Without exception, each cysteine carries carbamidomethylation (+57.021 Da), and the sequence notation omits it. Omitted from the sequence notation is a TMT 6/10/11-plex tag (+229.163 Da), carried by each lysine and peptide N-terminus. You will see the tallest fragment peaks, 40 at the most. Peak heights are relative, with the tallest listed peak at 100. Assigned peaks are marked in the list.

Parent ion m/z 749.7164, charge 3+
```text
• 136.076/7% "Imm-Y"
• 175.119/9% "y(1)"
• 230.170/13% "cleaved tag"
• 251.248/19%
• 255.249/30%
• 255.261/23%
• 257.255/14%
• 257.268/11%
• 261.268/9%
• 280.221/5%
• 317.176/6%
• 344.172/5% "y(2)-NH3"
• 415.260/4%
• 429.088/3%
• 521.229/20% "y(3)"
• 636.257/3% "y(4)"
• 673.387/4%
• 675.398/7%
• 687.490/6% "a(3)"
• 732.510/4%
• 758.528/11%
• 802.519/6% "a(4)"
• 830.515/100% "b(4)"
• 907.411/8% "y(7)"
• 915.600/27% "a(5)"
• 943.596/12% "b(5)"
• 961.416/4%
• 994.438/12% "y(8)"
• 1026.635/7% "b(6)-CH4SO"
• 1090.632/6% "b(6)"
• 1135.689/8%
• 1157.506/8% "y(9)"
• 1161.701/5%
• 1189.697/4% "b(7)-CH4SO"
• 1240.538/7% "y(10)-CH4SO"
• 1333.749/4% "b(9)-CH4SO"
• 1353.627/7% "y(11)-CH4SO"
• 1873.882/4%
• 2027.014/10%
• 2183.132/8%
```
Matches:
* KGADIM(ox)YSGTLDCWR | 50%
* KGADIM(ox)YSGTIDCWR | 50%

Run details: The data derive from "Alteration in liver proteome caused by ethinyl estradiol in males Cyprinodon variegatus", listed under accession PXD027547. Sample: Cyprinodon variegatus. Experimental condition: run type: fraction series; material: liver; sex: male; TMT mix: 5 ethinyl estradiol 100 ng/L pools and 5 solvent control (DMSO) pools; time: 7 days exposure. Peptides were generated by digestion with trypsin. The instrument used was LTQ Orbitrap Elite.